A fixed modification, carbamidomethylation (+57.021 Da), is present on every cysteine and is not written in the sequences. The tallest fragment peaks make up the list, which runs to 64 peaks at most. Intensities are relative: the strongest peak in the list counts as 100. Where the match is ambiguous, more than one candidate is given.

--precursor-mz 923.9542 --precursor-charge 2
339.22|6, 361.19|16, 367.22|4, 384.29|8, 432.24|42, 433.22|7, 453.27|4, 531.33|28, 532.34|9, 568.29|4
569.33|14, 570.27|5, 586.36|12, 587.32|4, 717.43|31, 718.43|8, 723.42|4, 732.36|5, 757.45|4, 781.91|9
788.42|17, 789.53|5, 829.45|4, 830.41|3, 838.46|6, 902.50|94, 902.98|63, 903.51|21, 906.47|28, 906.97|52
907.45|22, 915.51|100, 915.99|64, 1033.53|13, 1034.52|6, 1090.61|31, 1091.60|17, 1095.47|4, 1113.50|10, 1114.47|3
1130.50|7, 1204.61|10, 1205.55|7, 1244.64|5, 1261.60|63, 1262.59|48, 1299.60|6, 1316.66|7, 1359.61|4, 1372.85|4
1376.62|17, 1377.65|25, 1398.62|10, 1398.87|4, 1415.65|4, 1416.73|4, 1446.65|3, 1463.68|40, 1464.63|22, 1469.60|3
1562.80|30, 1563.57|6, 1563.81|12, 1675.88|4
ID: (carb)-KIVSDGNGMNAWVAWR - 90%
Backbone bonds with an ion: 14 of 15
Protein match: Lysozyme C (LYZ, P00698)
Protein positions: 115-130
Fragment annotation: y(2) = 361.19 | b(3)-NH3 = 367.22 | b(3) = 384.29 | y(3) = 432.24 | y(3) isotope = 433.22 | b(4)-H2O = 453.27 | y(4) = 531.33 | y(4) isotope = 532.34 | b(5)-H2O = 568.29 | b(5)-NH3 = 569.33 | b(5)-NH3 isotope = 570.27 | b(5) = 586.36 | b(5) isotope = 587.32 | y(5) = 717.43 | y(5) isotope = 718.43 | y(13)-H2O²⁺ = 723.42 | y(13)²⁺ = 732.36 | b(7) = 757.45 | y(14)²⁺ = 781.91 | y(6) = 788.42 | y(6) isotope = 789.53 | y(15)-H2O²⁺ = 829.45 | y(15)²⁺ = 838.46 | y(7) = 902.50 | y(8) = 1033.53 | y(8) isotope = 1034.52 | y(9) = 1090.61 | y(9) isotope = 1091.60 | b(11)-NH3 = 1113.50 | b(11)-NH3 isotope = 1114.47 | b(11) = 1130.50 | y(10) = 1204.61 | y(10) isotope = 1205.55 | y(11)-NH3 = 1244.64 | y(11) = 1261.60 | y(11) isotope = 1262.59 | b(12)-NH3 = 1299.60 | b(12) = 1316.66 | y(12)-NH3 = 1359.61 | y(12) = 1376.62 | b(13)-NH3 = 1398.62 | b(13) = 1415.65 | b(13) isotope = 1416.73 | y(13)-NH3 = 1446.65 | y(13) = 1463.68 | y(13) isotope = 1464.63 | b(14)-NH3 = 1469.60 | y(14) = 1562.80 | y(15) = 1675.88

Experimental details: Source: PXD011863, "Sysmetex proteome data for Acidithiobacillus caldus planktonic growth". The biological source of the sample is Acidithiobacillus caldus. Recorded for this sample: material: planktonic cells. Enzyme: trypsin. MS used: LTQ Orbitrap Elite. Low-resolution MS/MS; allow 0.5 m/z on fragment masses.